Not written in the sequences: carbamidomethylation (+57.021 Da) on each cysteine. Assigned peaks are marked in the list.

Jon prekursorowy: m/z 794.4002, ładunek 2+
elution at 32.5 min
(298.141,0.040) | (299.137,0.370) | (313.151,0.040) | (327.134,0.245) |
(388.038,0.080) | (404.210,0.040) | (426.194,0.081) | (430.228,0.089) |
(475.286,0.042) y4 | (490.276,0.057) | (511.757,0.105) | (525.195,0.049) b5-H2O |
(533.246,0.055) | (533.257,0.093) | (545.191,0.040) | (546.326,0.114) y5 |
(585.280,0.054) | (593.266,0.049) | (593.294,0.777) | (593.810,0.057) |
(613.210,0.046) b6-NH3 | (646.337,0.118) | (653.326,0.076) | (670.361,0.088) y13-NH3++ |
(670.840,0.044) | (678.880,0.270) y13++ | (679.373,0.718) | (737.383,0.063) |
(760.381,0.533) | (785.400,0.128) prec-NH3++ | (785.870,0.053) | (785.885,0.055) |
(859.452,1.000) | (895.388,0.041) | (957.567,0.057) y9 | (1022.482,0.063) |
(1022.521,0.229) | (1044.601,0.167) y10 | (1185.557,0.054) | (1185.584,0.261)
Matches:
* DDPSQSANLLAEAKK isolated at M+1 (0.70)
* DDPSQ(+0.98)SANLLAEAKK (0.15)
Protein: Immunoglobulin G-binding protein A (spa, P38507)
Precursor neutral mass: 1586.786 Da (M+1 peak)

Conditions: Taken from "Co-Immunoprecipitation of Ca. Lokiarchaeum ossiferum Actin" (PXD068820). Sample source (organism): Candidatus Lokiarchaeum ossiferum. Protease: trypsin. The instrument was timsTOF HT.